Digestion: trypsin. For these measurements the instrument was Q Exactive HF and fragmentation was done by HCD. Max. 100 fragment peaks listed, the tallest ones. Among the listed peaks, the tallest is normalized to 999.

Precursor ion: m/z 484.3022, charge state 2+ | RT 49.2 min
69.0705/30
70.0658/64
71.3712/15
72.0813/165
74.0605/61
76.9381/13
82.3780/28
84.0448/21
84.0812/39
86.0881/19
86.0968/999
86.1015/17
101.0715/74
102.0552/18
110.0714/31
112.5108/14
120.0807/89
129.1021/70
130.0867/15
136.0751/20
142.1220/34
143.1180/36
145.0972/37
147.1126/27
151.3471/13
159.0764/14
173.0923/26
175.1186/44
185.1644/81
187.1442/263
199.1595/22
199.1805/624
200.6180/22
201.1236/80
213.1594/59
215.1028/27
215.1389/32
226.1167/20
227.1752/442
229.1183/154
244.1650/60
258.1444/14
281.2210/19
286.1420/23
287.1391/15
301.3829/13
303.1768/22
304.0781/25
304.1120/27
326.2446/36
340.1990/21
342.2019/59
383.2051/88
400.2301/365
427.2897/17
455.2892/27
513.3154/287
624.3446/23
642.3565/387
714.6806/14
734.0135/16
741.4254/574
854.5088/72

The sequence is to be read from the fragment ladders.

A neutral mass of 966.590 Da follows from the precursor at m/z 484.3022 with charge 2+.

Take water plus a proton (19.018) as the start and read the y series from the C-terminus:
y1 175.1186: +156.1008 = R
y? 303.1768: +128.0582 = maybe Q, or A + G; order not shown
y? 400.2301: +97.0533 = P
y? 513.3154: +113.0853 = L/I
y? 642.3565: +129.0411 = E
y? 741.4254: +99.0689 = V
y? 854.5088: +113.0834 = L/I
From the end of the y ladder to the whole peptide (MH+): 113.09 = L/I

Beginning at a proton (1.007), read the b ions from the N-terminus:
b2 227.1752: +226.1679 = maybe L/I + L/I
b3 326.2446: +99.0694 = V
b4 455.2892: +129.0446 = E

Combined: LLVELP[gap 128.0582]R. These steps give only the mass of each gap. Leu and Ile weigh the same, so both are written L.

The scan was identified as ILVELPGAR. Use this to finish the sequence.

Gap 128.0582 -> GA (128.059)
Whole peptide: calculated 966.586 Da, measured 966.590.

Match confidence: 0.99
Fragment matches: 70.07 -> immonium P, 72.08 -> immonium V, 84.04 -> immonium E-H2O, 86.10 -> immonium L/I, 102.06 -> immonium E, 175.12 -> y1, 185.16 -> internal-LV-CO, 199.18 -> a2, 200.62 -> y4++, 201.12 -> internal-VE-CO, 213.16 -> internal-LV, 226.12 -> internal-PGA, 227.18 -> b2, 229.12 -> internal-VE, 303.18 -> y3, 326.24 -> b3, 342.20 -> internal-LVE, 383.21 -> y4-NH3, 400.23 -> y4, 427.29 -> a4, 455.29 -> b4, 513.32 -> y5, 624.34 -> y6-H2O, 642.36 -> y6, 741.43 -> y7, 854.51 -> y8